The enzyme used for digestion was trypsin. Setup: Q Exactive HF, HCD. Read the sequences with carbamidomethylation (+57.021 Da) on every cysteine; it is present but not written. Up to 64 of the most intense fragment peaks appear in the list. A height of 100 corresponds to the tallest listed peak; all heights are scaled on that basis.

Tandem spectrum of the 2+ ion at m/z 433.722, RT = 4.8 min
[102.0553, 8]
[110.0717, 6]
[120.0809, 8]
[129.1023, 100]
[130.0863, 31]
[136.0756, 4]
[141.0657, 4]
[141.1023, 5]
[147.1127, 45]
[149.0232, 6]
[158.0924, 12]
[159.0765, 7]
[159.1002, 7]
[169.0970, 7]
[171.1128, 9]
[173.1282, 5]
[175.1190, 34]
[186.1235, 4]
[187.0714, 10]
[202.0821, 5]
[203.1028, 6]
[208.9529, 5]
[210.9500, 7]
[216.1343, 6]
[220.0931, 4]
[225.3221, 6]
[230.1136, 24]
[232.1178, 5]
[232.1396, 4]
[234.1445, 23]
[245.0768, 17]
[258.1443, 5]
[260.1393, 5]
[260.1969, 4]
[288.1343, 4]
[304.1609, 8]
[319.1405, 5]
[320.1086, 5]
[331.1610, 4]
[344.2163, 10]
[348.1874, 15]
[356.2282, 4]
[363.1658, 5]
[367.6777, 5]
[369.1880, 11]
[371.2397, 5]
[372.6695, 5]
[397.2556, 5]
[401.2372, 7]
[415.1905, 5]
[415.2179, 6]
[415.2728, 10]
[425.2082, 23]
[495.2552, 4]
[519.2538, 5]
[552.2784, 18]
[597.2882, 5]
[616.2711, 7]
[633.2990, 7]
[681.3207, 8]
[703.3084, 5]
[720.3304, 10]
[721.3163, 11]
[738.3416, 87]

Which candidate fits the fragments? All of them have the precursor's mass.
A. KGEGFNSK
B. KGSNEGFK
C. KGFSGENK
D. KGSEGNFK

The answer is A. b and y ions that find a matching peak: 11 for A, 5 for B, 5 for C and 6 for D.

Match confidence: 0.99
Peaks accounted for:
102.0553: E immonium
120.0809: F immonium
129.1023: y1-18
130.0863: y1-17
147.1127: y1
159.0765: internal GE-28
169.0970: b2-17
186.1235: b2
187.0714: internal GE
202.0821: internal NS
216.1343: y2-18
234.1445: y2
319.1405: internal GFN
331.1610: y3-17
348.1874: y3
425.2082: prec-17^2
495.2552: y4
519.2538: b5
552.2784: y5
616.2711: b6-17
633.2990: b6
681.3207: y6
703.3084: b7-17
720.3304: b7
721.3163: y7-17
738.3416: y7